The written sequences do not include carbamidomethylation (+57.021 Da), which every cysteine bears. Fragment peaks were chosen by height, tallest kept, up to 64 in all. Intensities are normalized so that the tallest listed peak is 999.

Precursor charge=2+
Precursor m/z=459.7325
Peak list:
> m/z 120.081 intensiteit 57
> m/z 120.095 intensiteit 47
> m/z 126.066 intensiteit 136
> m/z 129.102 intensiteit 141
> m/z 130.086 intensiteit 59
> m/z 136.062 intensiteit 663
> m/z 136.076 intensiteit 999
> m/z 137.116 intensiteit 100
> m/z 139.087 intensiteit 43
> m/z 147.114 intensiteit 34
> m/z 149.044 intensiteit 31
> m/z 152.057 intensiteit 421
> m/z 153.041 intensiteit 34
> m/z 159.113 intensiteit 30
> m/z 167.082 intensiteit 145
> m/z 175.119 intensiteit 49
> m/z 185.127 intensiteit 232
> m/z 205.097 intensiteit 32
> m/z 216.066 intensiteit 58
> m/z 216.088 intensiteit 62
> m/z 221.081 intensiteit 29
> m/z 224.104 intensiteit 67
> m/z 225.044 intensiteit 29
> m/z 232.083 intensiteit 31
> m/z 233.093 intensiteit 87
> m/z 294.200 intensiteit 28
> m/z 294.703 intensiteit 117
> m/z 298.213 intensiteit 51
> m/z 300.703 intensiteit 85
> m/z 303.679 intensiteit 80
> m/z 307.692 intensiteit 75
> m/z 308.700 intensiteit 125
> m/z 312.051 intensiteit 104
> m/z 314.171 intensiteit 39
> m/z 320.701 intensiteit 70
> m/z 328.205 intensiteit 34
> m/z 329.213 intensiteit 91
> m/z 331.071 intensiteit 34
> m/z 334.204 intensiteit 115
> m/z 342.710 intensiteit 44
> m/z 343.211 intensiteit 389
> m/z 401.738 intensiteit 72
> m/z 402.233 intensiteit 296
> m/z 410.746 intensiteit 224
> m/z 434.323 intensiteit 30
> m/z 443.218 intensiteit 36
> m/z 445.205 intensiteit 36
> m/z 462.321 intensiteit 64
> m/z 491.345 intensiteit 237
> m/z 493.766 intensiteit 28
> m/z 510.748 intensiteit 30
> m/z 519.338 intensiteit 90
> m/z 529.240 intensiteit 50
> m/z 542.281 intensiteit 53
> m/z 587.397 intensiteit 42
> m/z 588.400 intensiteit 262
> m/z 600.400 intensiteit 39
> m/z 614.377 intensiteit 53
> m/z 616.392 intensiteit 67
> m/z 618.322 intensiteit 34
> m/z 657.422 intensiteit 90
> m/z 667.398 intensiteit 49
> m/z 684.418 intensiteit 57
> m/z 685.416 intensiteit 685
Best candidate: YS[Phospho]PGK[Label:13C(6)15N(2)]LR[Label:13C(6)15N(4)]
Estimated confidence: very high, 99%
Close rivals: none in contention
Formula: C25[13C]12H62N5[15N]6O13P
Theoretical neutral mass: 917.4491 Da
Cleavages seen: 5 of 6
Species: Homo sapiens
Measured neutral mass: 917.450 Da
Residues whose order the peaks leave open: Y1-S2
Marked peaks: Y immonium 136.08, y5+ 588.40, y4+ 491.35, y1+ 185.13, p-H3PO4++ 410.75, y5++ 294.70, y6-H3PO4++ 329.21, y6-H3PO4+ 657.42, b2-H3PO4+ 233.09, y2+ 298.21, b2+ 331.07, y3+ 434.32

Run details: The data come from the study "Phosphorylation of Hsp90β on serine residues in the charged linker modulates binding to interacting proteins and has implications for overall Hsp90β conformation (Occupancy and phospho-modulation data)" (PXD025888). The specimen is from Homo sapiens. Recorded on Orbitrap Fusion.